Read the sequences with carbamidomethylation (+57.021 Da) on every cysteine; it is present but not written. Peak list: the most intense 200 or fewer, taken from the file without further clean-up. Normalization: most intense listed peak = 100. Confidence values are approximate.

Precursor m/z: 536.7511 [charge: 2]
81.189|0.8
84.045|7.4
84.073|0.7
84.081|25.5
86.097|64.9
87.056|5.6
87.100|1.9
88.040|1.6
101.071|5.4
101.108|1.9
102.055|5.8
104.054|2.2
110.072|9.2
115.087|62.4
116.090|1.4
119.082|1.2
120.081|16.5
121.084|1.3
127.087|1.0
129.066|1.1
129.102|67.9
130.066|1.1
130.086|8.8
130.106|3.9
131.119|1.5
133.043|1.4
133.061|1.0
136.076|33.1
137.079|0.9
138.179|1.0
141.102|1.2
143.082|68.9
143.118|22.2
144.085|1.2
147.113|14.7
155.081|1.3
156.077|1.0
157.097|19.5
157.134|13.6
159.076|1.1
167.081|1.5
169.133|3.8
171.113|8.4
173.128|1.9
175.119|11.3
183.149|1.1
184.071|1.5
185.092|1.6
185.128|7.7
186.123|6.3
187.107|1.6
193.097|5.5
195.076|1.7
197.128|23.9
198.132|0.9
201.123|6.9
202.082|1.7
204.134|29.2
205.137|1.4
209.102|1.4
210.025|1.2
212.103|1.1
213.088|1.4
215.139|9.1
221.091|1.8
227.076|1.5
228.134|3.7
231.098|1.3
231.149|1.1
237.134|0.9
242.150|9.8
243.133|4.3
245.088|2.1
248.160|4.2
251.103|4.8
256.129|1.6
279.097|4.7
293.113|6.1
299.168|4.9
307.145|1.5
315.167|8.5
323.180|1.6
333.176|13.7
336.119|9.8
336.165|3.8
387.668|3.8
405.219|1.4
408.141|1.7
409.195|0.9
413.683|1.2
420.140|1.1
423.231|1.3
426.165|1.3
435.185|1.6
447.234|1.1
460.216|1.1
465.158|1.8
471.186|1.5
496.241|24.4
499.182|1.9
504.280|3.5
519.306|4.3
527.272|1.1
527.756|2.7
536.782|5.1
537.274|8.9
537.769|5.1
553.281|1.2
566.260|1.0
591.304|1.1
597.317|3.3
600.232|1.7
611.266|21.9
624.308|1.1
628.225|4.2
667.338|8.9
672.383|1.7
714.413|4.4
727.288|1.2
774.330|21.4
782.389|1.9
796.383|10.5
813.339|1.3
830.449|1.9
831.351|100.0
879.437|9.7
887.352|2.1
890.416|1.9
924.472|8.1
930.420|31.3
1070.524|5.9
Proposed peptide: AAVGYDYEGK (prob. 99%)
PTMs: none
Elemental formula: C48H69N11O17
Precursor mass error: +0.3 ppm
Bonds covered: 8 of 9
Protein: SH3 domain-containing protein (NEMVEDRAFT_v1g79346, A7RF47)
Neutral mass: 1071.488 Da
Order not fixed by the main ion series: none
Labelled peaks: 84.045 (imm. E-H2O), 84.081 (imm. K-NH3), 88.040 (imm. D), 101.108 (imm. K), 102.055 (imm. E), 115.087 (a(2)+), 116.090 (a(2)+ isotope), 129.102 (y(1)-H2O+), 130.086 (y(1)-NH3+), 130.106 (y(1)-H2O+ isotope), 136.076 (imm. Y), 137.079 (imm. Y isotope), 143.082 (b(2)+), 143.118 (int AV-CO), 144.085 (b(2)+ isotope), 147.113 (y(1)+), 157.097 (int VG), 171.113 (int AV), 186.123 (y(2)-H2O+), 187.107 (y(2)-NH3+), 193.097 (int GY-CO), 204.134 (y(2)+), 205.137 (y(2)+ isotope), 221.091 (int GY), 228.134 (int AVG), 242.150 (b(3)+), 251.103 (int YD-CO), 279.097 (int YD), 293.113 (int YE), 299.168 (b(4)+), 315.167 (y(3)-H2O+), 333.176 (y(3)+), 336.119 (int GYD), 387.668 (y(6)++), 408.141 (int DYE), 435.185 (int VGYD), 465.158 (int DYEG), 496.241 (y(4)+), 499.182 (int GYDY), 611.266 (y(5)+), 774.330 (y(6)+), 813.339 (y(7)-H2O+), 831.351 (y(7)+), 930.420 (y(8)+)

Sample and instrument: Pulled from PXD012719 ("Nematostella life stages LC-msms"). Organism(s): Nematostella vectensis. The proteins underwent trypsin digestion. Spectra were acquired on Q Exactive. These are deconvoluted peaks, so an ion of higher charge, the precursor included, can appear at its 1+ m/z.